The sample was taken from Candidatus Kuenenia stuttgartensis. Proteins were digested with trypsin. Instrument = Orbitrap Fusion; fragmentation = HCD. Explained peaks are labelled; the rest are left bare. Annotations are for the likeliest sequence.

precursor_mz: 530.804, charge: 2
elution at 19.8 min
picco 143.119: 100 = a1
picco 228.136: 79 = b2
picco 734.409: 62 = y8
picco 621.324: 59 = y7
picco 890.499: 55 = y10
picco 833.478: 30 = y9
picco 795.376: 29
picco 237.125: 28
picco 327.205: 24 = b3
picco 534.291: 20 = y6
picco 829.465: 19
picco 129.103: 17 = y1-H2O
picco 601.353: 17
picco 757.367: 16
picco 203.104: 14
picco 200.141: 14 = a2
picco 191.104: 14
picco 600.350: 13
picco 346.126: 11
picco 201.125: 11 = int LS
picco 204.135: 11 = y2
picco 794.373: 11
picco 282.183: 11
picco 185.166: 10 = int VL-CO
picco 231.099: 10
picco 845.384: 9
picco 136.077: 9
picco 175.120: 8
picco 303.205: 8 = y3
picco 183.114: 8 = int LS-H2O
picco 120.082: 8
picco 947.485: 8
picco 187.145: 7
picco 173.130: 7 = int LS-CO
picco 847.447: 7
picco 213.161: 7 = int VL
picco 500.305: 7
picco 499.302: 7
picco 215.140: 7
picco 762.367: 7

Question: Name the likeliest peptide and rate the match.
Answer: (cam)-LGVLSGSSVGK (85%)

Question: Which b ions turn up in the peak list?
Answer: b2 and b3.